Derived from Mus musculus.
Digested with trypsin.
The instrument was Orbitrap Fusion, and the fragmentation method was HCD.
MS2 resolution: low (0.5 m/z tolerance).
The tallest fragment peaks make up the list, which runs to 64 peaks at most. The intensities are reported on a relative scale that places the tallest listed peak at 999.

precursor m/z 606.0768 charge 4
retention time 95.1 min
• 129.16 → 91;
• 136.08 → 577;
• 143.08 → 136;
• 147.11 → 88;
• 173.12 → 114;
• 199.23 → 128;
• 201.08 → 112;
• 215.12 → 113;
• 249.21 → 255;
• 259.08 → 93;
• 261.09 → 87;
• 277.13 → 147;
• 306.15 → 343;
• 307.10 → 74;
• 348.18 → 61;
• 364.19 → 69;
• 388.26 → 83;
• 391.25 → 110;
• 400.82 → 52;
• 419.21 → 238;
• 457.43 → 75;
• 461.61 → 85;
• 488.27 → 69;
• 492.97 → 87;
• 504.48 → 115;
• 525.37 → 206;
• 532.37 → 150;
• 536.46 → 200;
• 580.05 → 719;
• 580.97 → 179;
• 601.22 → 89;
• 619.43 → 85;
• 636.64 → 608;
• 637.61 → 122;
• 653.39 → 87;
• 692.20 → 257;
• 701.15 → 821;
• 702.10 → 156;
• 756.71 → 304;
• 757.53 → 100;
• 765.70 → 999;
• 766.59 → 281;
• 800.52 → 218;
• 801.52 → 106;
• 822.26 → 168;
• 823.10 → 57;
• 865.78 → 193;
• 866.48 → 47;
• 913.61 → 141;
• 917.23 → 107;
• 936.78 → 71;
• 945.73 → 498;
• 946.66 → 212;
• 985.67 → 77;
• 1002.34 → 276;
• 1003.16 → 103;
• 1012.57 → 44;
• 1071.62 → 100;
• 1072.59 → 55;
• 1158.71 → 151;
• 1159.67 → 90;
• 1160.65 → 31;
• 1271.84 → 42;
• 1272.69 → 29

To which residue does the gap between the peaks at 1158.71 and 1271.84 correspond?
Here the gap is 113.13, a match for leucine or isoleucine (L/I) with its residue mass of 113.08.

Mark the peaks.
{"765.70": "y13^2+", "701.15": "y12^2+", "580.05": "y10^2+", "636.64": "y11^2+", "136.08": "immonium Y", "945.73": "y17^2+", "306.15": "b3", "1002.34": "y18^2+", "419.21": "b4", "800.52": "y6", "525.37": "y4", "536.46": "y9^2+", "865.78": "y15^2+", "822.26": "y14^2+", "1158.71": "y10", "532.37": "b5", "913.61": "y7", "143.08": "b2", "391.25": "a4", "917.23": "y16^2+", "801.52": "y6 M+1", "1071.62": "y9", "129.16": "y1-H2O", "1159.67": "y10 M+1", "147.11": "y1", "653.39": "y5", "492.97": "y8^2+", "388.26": "y3", "457.43": "y7^2+", "936.78": "y17-H2O^2+", "400.82": "y6^2+", "1271.84": "y11", "1272.69": "y11 M+1"}

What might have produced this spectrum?
AAYLLGCSLEELSSAIFKHQLK - 99%

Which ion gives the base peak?
mz=765.70; ion=y13^2+; description=the last 13 residues (EELSSAIFKHQLK), charge 2+

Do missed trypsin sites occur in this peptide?
1 in total, after K18.

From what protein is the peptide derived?
Unconventional myosin-XVIIIa (Myo18a, Q9JMH9), residues 698 to 719.